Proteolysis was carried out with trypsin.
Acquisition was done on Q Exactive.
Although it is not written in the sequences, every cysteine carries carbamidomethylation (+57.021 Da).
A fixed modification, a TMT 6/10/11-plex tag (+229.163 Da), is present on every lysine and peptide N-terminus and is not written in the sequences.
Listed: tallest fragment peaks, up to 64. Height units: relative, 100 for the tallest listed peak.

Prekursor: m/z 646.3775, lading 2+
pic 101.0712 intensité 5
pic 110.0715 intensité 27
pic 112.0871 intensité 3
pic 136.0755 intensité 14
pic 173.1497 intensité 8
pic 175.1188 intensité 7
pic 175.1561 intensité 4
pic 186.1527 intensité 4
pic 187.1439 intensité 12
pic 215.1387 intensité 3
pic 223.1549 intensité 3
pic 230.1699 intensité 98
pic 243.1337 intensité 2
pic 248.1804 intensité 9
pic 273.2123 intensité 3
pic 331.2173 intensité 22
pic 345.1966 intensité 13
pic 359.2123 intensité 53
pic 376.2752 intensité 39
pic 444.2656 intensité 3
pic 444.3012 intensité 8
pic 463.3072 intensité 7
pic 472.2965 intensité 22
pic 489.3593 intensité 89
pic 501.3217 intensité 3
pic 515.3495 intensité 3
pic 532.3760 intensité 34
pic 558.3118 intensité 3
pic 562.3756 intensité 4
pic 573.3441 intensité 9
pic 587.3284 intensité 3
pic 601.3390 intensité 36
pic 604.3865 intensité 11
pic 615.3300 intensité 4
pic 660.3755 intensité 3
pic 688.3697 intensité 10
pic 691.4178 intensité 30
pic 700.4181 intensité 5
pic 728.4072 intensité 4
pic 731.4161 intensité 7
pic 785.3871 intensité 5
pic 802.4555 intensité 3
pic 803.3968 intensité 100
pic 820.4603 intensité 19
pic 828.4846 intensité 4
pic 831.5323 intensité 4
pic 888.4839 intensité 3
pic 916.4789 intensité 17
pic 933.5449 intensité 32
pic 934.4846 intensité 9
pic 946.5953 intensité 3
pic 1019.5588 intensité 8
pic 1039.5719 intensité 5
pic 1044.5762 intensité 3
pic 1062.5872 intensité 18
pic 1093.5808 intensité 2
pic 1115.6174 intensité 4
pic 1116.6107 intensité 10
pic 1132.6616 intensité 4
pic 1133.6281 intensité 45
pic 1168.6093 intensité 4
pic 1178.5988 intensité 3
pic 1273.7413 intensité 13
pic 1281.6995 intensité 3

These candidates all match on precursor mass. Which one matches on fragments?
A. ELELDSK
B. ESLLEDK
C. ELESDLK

Option: C; peptide: ELESDLK. For the b and y ions, the match counts are 9 for A, 4 for B and 12 for C.

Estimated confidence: almost certain, 99%
Labelled peaks: LE-CO internal (215.1387), intact tag (230.1699), LE internal (243.1337), a1 (331.2173), b1 (359.2123), y1 (376.2752), a2 (444.3012), b2 (472.2965), y2 (489.3593), a3 (573.3441), b3 (601.3390), y3 (604.3865), a4 (660.3755), b4 (688.3697), y4 (691.4178), b5-H2O (785.3871), y5-H2O (802.4555), b5 (803.3968), y5 (820.4603), a6 (888.4839), b6 (916.4789), y6 (933.5449)